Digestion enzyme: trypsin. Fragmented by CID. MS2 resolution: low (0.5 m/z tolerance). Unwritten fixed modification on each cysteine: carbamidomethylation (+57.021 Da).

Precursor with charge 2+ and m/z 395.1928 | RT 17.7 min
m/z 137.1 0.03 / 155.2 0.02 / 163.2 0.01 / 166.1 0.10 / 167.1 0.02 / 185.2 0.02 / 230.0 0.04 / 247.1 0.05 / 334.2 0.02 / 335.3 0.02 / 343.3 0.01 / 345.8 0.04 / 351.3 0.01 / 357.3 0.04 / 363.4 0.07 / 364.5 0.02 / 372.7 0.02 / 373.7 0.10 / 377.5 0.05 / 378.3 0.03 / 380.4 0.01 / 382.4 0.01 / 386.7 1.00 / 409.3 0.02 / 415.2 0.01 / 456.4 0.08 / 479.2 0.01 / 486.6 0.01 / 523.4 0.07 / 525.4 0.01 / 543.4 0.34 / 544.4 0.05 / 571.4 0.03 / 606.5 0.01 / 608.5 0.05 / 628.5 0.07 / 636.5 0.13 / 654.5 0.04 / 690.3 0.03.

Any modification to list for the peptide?
Yes. The peptide carries the following: oxidation on M2 and a heavy SILAC label on R7.

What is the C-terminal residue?
Residue: arginine (R).

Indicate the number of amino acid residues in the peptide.
The peptide has 7 residues.

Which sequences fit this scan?
- VM[+15.9949]SVGDR[+10.0083] (99%)

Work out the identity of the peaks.
543.4: y5+; 456.4: y4+; 544.4: y5+ M+1; 247.1: b2+; 345.8: y6++; 357.3: y3+; 690.3: y6+; 185.2: y1+; 334.2: b3+; 415.2: b4-H2O+

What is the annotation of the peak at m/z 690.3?
m/z 690.3 is y6+: the last 6 residues (MSVGDR), charge 1+.

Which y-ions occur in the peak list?
y1, y3, y4, y5 and y6.

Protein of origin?
Glyceraldehyde-3-phosphate dehydrogenase (gapA, P0A038), residues 299 to 305 (not unique: other genes encoding it, 3).

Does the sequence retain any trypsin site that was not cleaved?
No site was missed.